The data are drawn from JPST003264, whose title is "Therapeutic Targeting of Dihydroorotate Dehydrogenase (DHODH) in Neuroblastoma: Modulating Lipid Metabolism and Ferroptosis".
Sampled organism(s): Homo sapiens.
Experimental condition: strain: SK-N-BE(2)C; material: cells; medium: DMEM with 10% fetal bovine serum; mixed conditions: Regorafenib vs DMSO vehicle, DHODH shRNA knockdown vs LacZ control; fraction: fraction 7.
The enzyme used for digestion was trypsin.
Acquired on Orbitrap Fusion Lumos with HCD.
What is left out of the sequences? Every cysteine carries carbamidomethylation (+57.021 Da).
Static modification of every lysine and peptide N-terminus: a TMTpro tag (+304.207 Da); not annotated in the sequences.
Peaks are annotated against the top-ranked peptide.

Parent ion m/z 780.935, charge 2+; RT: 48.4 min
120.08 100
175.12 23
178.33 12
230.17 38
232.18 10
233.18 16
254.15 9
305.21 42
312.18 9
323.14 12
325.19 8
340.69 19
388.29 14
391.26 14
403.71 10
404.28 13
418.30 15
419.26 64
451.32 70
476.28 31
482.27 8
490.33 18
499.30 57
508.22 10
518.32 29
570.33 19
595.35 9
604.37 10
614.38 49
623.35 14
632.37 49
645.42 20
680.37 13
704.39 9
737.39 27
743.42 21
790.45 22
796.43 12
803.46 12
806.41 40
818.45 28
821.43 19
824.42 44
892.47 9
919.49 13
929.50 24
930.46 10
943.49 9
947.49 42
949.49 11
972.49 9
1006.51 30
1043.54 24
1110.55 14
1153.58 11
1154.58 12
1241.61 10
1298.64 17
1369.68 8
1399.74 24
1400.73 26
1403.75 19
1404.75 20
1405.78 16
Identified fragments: 451.32 = y1 +K, 614.38 = y2 +Y, 743.42 = y3 +E, 929.50 = y4 +W, 1043.54 = y5 +N, 419.26 = b1 +N, 518.32 = b2 +V, 632.37 = b3 +N, 818.45 = b4 +W, 947.49 = b5 +E, 1110.55 = b6 +Y, 930.46 = b5-NH3, 391.26 = a1, 490.33 = a2, 604.37 = a3, 790.45 = a4, 919.49 = a5, 305.21 = cleaved tag
Interpretation: NVNWEYK (prob. 0.99)
Modifications: only the fixed ones
Chemical formula: C60[13C]14H111N13[15N]4O19
Monoisotopic mass: 1559.8593 Da
Share of listed intensity explained: 38%
Bond coverage: 6 of 6
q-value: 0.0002
Source protein: Peptidylprolyl isomerase domain and WD repeat-containing protein 1 (PPWD1, Q96BP3)
Taxon: Homo sapiens
Precursor neutral mass: 1559.855 Da
Residues whose order the peaks leave open: none